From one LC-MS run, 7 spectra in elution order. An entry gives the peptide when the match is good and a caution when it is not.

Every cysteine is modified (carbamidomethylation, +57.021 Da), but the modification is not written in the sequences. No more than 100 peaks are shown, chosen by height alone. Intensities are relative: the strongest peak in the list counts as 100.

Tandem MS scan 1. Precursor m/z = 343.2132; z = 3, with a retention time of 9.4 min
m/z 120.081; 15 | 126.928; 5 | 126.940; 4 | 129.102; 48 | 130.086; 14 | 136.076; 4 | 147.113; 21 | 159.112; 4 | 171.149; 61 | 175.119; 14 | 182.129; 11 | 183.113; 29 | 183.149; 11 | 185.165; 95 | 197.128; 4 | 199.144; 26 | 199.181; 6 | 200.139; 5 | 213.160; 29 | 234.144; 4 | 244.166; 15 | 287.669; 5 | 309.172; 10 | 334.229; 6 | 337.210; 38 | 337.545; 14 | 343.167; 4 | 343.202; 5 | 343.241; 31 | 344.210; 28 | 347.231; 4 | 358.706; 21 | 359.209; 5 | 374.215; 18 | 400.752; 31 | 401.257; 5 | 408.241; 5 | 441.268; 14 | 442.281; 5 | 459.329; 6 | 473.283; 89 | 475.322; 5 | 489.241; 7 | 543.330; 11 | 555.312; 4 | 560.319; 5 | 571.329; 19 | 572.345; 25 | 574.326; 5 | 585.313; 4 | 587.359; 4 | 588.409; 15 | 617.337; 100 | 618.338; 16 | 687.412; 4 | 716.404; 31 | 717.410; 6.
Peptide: IVVVGAGREK - 80%
Peak identities: y1-H2O at 129.102; y1-NH3 at 130.086; y1 at 147.113; internal VV-CO at 171.149; a2 at 185.165; internal VV at 199.144; b2 at 213.160; y6^2+ at 309.172; prec-H2O^3+ at 337.210; prec-H2O^3+ isotope at 337.545; y7^2+ at 358.706; y7^2+ isotope at 359.209; y8^2+ at 408.241; b9^2+ at 441.268; y5 at 560.319; y6 at 617.337; y6 isotope at 618.338; y7 at 716.404; y7 isotope at 717.410

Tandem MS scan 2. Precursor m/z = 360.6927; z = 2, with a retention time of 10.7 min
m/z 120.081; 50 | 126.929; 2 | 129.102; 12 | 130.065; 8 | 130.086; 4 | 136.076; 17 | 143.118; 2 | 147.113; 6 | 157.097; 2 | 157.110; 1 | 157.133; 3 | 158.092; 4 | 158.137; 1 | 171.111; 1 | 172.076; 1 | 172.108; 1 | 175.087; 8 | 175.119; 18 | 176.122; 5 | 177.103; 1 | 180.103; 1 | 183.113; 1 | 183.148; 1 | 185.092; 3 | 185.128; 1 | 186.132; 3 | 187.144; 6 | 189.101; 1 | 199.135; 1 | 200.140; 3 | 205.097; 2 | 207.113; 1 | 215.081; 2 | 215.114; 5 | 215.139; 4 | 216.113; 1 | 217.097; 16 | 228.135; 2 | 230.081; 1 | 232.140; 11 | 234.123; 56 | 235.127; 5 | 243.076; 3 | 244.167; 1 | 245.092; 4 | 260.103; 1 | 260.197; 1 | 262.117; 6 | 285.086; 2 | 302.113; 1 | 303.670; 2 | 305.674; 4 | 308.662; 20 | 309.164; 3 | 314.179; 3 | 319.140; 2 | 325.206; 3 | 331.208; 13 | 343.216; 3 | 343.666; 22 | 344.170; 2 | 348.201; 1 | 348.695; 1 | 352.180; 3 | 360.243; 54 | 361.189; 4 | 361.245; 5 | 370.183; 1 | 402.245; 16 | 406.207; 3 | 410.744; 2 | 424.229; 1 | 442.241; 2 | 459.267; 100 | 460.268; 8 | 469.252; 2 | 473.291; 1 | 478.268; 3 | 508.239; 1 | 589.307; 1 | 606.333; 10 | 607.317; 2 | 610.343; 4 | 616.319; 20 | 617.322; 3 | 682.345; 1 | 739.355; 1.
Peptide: NFGAVGR - 95%
Molecular formula: C31H49N11O9; Monoisotopic mass: 719.3715 Da
Peak identities: F immonium at 120.081; internal VG-CO at 129.102; internal AV-CO at 143.118; internal VG at 157.097; y1-H2O at 157.110; y1-NH3 at 158.092; internal AV at 171.111; y1 at 175.119; y1 isotope at 176.122; internal FG-CO at 177.103; internal FG at 205.097; y2-NH3 at 215.114; internal GAV at 228.135; y2 at 232.140; a2 at 234.123; a2 isotope at 235.127; b2-NH3 at 245.092; b2 at 262.117; b3-NH3 at 302.113; y6^2+ at 303.670; y3-NH3 at 314.179; b3 at 319.140; y3 at 331.208; prec-NH3^2+ at 352.180; y4 at 402.245; y5-NH3 at 442.241; y5 at 459.267; y5 isotope at 460.268; y6-NH3 at 589.307; y6 at 606.333

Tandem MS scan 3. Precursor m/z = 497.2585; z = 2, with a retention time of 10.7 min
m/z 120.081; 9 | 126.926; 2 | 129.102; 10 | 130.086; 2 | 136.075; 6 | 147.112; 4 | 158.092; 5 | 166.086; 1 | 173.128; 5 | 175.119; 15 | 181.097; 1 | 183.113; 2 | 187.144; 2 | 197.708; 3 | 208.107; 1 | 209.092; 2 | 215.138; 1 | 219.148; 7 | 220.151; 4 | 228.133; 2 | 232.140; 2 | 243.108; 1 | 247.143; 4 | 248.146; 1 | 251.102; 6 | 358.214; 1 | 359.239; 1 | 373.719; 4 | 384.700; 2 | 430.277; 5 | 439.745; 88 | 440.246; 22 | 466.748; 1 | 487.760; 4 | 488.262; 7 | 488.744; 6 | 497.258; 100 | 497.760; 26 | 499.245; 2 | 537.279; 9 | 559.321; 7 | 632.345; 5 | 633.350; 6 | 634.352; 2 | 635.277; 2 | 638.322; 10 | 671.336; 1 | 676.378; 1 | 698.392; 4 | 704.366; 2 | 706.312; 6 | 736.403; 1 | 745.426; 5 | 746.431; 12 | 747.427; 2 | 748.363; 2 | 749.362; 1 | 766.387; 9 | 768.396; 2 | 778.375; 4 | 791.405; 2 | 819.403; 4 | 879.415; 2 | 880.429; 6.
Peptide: INQTGTFGR - 85%
Molecular formula: C42H68N14O14; Monoisotopic mass: 992.5039 Da
Peak identities: F immonium at 120.081; y1-NH3 at 158.092; y1 at 175.119; b2 at 228.133; y2 at 232.140; prec-H2O^2+ at 488.262; prec-NH3^2+ at 488.744; prec^2+ at 497.258; prec^2+ isotope at 497.760; y5 at 537.279; y6 at 638.322; y7-H2O at 748.363; y7-H2O isotope at 749.362; y7 at 766.387; a8 at 791.405; b8 at 819.403; y8 at 880.429

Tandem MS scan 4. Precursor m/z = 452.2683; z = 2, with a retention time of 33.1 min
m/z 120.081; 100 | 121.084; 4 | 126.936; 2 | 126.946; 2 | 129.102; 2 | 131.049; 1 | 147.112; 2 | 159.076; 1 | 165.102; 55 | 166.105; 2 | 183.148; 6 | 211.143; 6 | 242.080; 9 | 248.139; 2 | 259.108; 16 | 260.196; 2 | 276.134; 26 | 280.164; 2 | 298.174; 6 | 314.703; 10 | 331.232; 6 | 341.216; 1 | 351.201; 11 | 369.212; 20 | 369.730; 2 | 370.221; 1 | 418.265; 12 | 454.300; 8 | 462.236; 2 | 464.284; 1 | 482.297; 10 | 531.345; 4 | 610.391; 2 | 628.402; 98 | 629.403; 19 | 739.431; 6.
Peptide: FQPLSALK - 98%
Molecular formula: C43H70N10O11; Monoisotopic mass: 902.5226 Da
Peak identities: F immonium at 120.081; F immonium isotope at 121.084; y1-H2O at 129.102; y1 at 147.112; internal SA at 159.076; internal PL-CO at 183.148; internal PL at 211.143; a2 at 248.139; b2-NH3 at 259.108; y2 at 260.196; b2 at 276.134; internal PLS-H2O at 280.164; internal PLS at 298.174; y6^2+ at 314.703; y3 at 331.232; internal PLSA at 369.212; y7-H2O^2+ at 369.730; y7-NH3^2+ at 370.221; y4 at 418.265; internal PLSAL at 482.297; y5 at 531.345; y6-H2O at 610.391; y6 at 628.402; y6 isotope at 629.403; y7-NH3 at 739.431

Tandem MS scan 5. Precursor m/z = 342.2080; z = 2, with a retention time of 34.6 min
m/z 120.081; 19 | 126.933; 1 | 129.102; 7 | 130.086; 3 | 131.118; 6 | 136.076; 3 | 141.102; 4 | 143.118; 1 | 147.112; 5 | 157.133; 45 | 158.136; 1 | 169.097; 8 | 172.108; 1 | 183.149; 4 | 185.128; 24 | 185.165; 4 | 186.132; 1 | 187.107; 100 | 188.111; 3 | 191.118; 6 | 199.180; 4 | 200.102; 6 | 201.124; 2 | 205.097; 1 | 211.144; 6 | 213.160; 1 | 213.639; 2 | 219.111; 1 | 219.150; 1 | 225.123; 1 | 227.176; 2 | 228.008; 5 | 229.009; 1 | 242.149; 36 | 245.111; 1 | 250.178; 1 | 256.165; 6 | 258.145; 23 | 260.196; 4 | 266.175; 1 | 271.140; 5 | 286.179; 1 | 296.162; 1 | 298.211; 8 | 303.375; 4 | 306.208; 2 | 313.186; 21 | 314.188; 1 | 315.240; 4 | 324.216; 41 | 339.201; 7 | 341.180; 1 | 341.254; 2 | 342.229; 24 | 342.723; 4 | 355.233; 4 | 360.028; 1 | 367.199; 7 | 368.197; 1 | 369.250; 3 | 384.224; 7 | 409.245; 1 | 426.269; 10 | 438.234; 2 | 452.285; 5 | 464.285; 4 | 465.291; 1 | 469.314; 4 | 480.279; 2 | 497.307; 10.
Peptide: unidentified

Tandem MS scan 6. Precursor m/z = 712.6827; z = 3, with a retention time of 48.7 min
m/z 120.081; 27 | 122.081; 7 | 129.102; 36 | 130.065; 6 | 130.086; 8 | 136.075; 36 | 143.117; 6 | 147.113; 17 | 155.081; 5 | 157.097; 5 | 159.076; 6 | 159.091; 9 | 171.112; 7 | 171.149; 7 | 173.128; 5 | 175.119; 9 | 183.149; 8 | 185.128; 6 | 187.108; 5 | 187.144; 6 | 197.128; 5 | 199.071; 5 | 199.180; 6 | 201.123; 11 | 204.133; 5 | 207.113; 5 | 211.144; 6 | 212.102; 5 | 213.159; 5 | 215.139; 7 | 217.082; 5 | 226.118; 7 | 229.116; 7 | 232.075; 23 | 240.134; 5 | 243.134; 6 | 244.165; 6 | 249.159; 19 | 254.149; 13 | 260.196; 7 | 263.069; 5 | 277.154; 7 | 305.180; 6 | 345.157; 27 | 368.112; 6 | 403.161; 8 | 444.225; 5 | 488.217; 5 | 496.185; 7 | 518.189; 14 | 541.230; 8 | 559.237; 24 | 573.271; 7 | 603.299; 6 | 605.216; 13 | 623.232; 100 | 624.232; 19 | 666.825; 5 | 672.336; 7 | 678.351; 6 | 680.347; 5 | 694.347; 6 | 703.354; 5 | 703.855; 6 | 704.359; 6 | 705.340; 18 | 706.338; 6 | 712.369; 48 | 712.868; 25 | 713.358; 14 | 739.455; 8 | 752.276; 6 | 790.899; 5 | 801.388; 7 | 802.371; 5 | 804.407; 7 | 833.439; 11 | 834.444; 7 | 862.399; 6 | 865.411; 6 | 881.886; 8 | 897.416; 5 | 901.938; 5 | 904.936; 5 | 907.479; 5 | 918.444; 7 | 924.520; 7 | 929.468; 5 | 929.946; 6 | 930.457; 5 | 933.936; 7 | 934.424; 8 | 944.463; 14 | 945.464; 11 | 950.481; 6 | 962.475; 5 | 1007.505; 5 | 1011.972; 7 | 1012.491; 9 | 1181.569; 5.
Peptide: LGVSM[Oxidation]RPGAADFNVGDEVTGK - 98%
Molecular formula: C90H146N26O32S; Monoisotopic mass: 2135.0317 Da
Peak identities: F immonium at 120.081; y1-H2O at 129.102; y1-NH3 at 130.086; a2 at 143.117; y1 at 147.113; b2 at 171.112; y2-NH3 at 187.108; y2 at 204.133; y3 at 305.180; b13^2+ at 666.825; y7 at 705.340; y7 isotope at 706.338; b16^2+ at 802.371; y8 at 804.407; y17-NH3^2+ at 881.886; y18-CH4SO^2+ at 901.938; y9 at 918.444; y18^2+ at 933.936; y20^2+ at 1011.972

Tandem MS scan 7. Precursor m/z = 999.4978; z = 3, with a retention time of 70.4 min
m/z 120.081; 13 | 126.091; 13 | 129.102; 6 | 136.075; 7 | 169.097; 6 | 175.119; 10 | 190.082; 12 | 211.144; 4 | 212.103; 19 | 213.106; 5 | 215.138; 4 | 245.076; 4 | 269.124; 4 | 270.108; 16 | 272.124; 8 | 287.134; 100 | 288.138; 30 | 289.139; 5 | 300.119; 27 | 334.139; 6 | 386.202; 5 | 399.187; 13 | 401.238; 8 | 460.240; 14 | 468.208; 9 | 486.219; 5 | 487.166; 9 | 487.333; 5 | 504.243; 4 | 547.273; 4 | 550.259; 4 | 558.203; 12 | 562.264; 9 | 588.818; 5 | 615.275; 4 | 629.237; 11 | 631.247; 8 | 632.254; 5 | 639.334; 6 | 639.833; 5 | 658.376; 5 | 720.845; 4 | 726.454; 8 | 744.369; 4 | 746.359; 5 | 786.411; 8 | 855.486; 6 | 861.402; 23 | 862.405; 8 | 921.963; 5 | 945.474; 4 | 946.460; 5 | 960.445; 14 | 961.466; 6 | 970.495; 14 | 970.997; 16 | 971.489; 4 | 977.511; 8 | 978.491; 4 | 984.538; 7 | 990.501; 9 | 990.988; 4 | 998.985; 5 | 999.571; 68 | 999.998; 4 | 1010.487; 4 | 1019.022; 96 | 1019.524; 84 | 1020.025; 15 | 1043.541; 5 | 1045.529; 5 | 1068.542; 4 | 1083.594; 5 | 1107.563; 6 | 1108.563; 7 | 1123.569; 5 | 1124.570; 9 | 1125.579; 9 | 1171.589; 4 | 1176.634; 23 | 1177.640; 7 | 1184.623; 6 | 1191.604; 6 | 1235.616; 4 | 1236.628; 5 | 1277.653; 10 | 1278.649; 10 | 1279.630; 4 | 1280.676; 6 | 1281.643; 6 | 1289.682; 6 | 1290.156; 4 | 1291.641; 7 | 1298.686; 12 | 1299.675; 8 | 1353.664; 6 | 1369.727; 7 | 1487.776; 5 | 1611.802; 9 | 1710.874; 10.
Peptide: [Acetyl]-ADAVSFNNVPPPSGNPVDPTSAFADALKR - 90%
Molecular formula: C132H202N36O44; Monoisotopic mass: 2995.4676 Da
Peak identities: F immonium at 120.081; y1 at 175.119; internal GNP at 269.124; a3 at 272.124; b3 at 300.119; internal FAD at 334.139; b4 at 399.187; b5-H2O at 468.208; b5 at 486.219; y4 at 487.333; internal PTSAF at 504.243; internal PPPSGN at 550.259; y11^2+ at 588.818; b6-H2O at 615.275; y18^2+ at 921.963; b9 at 960.445; y19^2+ at 970.495; y19^2+ isotope at 970.997; y20^2+ at 1019.022; y20^2+ isotope at 1019.524; y20^2+ 2nd isotope at 1020.025; y21^2+ at 1068.542; y11 at 1176.634; y11 isotope at 1177.640; y12 at 1291.641; y14 at 1487.776

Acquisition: The digest was prepared with trypsin. The fragments were produced by HCD.